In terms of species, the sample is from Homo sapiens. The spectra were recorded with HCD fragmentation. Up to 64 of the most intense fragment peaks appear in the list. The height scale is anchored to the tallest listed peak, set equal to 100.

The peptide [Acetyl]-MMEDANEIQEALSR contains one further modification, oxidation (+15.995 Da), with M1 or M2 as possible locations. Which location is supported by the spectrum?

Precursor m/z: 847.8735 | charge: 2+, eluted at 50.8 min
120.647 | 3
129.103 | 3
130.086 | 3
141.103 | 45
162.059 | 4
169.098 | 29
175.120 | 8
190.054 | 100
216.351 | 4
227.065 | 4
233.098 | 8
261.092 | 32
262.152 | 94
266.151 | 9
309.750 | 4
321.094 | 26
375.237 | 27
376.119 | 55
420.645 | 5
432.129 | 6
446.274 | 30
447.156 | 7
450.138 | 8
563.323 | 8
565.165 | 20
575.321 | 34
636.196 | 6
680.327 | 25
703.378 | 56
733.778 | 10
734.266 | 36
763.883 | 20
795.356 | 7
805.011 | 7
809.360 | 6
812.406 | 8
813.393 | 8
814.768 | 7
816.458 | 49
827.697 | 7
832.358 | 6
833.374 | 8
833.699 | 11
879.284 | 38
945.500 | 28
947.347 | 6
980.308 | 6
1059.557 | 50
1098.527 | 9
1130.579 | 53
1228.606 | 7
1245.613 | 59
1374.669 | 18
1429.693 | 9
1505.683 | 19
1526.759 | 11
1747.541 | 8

Fits M1, not M2: b(1)+ at 190.054 and y(13)+ at 1505.683. Assigned site M1: [Acetyl]-M[Oxidation]MEDANEIQEALSR.

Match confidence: almost certain
Annotated peaks: a(1)+ 162.06 | y(1)+ 175.12 | b(1)+ 190.05 | int(ME-CO) 233.10 | int(ME) 261.09 | y(2)+ 262.15 | b(2)+ 321.09 | y(3)+ 375.24 | int(MED) 376.12 | b(3)-H2O+ 432.13 | y(4)+ 446.27 | int(MEDA) 447.16 | b(3)+ 450.14 | b(4)+ 565.17 | y(5)+ 575.32 | b(5)+ 636.20 | y(6)+ 703.38 | y(7)+ 816.46 | b(7)+ 879.28 | y(8)+ 945.50 | y(9)+ 1059.56 | y(10)+ 1130.58 | y(11)+ 1245.61 | y(12)+ 1374.67 | y(13)+ 1505.68